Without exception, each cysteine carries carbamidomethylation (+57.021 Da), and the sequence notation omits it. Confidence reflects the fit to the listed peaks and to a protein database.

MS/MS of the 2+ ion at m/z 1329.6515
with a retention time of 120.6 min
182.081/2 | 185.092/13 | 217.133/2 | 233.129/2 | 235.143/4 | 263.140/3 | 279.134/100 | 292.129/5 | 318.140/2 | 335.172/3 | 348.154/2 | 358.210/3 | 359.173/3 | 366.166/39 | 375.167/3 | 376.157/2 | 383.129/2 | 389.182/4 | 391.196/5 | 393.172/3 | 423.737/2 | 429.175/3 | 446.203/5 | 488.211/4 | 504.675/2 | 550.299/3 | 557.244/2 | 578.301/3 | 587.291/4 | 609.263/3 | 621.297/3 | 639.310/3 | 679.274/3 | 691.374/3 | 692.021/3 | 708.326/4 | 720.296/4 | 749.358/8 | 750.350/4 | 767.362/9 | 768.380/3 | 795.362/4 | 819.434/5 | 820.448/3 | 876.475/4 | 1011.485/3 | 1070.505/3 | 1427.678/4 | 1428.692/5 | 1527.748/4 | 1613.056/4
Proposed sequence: VYQTFGAPFLGYLQGPYQYVSPY
Est. probability: 90%
Lower-ranked matches: -
Modifications: none
Matched intensity: 68%
From protein: CAP20 protein (SMACR_08248, A0A8S8ZSI2)
Location: 59-81
Observed mass: 2657.288 Da
Cleavage: one end was not made by the enzyme
Residues the ladder does not order: V1-Y2, T4-F5, G6-A7, P8-F9, L10-V20
Annotation:
* 182.081 = y1
* 279.134 = y2
* 366.166 = y3
* 263.140 = b2
* 391.196 = b3
* 639.310 = b5
* 767.362 = b7
* 1011.485 = b9
* 348.154 = y3-H2O
* 621.297 = b5-H2O
* 749.358 = b7-H2O
* 750.350 = b7-NH3
* 235.143 = a2
* 185.092 = internal SP
* 292.129 = internal YQ
* 358.210 = internal PFL
* 389.182 = internal PYQ
* 446.203 = internal QGPY

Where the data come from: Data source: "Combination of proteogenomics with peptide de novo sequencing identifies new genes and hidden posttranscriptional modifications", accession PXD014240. Material from Sordaria macrospora was analysed. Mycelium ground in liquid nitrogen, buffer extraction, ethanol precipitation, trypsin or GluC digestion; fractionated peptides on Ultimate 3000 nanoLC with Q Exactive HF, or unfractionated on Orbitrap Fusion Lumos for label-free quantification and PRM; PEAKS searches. Recorded for this sample: strain: R19027 (wild type); genotype: wild type; genome: PRJNA391581; material: mycelium; time: 7 days; medium: BMM liquid medium; method: trypsin digestion, pH 8. Protease for the digest: trypsin.